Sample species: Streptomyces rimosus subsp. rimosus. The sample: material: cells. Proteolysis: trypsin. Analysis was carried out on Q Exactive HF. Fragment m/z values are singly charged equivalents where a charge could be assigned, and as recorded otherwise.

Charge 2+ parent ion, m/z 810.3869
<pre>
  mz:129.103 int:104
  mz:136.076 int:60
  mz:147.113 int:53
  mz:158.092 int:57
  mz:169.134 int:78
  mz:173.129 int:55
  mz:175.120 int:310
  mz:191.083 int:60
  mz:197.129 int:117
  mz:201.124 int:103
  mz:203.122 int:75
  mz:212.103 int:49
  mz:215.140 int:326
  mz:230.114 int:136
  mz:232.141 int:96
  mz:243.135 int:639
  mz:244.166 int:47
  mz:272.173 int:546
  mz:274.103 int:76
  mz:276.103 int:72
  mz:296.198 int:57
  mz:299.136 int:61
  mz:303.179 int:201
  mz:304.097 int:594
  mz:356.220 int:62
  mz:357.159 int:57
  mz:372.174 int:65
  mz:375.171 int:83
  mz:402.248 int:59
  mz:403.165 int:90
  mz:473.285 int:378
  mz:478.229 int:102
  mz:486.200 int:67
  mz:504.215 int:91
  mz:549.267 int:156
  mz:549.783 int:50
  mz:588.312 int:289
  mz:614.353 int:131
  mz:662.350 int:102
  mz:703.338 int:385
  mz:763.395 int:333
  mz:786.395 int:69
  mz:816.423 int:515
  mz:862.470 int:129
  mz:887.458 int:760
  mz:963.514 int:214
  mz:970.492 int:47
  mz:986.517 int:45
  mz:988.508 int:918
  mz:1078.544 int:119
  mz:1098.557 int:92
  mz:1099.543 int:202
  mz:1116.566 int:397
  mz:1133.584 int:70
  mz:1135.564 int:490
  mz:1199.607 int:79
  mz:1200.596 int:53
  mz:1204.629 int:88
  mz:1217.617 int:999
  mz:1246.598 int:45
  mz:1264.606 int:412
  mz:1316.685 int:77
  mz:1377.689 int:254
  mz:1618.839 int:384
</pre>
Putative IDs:
- GDMVTQTAIDDAVAGR 99%
Chemical formula: C65H110N20O26S; Mass error: -1.8 ppm; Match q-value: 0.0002; Order taken from the database: G1-M3
What each peak is: 158.09 = y1-NH3+, 173.13 = internal VT-CO, 175.12 = y1+, 201.12 = internal VT, 212.10 = internal TQ-H2O, 230.11 = internal TQ, 232.14 = y2+, 276.10 = a3+, 303.18 = y3+, 304.10 = b3+, 375.17 = a4+, 402.25 = y4+, 403.17 = b4+, 473.29 = y5+, 486.20 = b5-H2O+, 504.22 = b5+, 549.78 = y11-H2O++, 588.31 = y6+, 703.34 = y7+, 816.42 = y8+, 887.46 = y9+, 970.49 = y10-H2O+, 988.51 = y10+, 1098.56 = y11-H2O+, 1099.54 = y11-NH3+, 1116.57 = y11+, 1199.61 = y12-H2O+, 1200.60 = y12-NH3+, 1217.62 = y12+, 1316.69 = y13+